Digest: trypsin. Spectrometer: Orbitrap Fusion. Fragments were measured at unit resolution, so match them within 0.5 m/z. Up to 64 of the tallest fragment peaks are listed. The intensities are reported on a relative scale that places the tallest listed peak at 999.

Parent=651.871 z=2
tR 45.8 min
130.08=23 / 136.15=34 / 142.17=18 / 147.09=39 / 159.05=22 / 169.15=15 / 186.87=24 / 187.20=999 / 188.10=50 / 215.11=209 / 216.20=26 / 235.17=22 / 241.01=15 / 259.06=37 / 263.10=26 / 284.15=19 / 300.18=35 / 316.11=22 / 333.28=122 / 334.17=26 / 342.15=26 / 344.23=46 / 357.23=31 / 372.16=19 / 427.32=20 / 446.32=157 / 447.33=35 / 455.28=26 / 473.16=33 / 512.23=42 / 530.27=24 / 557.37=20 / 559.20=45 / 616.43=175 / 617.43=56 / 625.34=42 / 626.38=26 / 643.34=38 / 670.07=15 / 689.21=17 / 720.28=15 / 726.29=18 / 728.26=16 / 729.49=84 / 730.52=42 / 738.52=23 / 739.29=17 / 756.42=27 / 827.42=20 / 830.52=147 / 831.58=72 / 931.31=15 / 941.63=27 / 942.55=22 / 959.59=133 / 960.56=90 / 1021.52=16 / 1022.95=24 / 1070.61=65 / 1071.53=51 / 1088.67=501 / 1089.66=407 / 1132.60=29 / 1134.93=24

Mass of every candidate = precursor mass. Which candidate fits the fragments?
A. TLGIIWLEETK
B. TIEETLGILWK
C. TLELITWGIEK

Choice B, TIEETLGILWK. Totals of matched b and y ions: 3 for A, 12 for B and 6 for C.

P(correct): 99%
Peak labels:
| m/z | ion |
|---|---|
| 147.09 | y1 |
| 333.28 | y2 |
| 446.32 | y3 |
| 616.43 | y5 |
| 729.49 | y6 |
| 830.52 | y7 |
| 959.59 | y8 |
| 1088.67 | y9 |
| 215.11 | b2 |
| 344.23 | b3 |
| 473.16 | b4 |
| 130.08 | y1-NH3 |
| 941.63 | y8-H2O |
| 1070.61 | y9-H2O |
| 455.28 | b4-H2O |
| 187.20 | a2 |
| 159.05 | imm W |
| 447.33 | y3 iso1 |
| 617.43 | y5 iso1 |
| 730.52 | y6 iso1 |
| 831.58 | y7 iso1 |
| 960.56 | y8 iso1 |
| 1089.66 | y9 iso1 |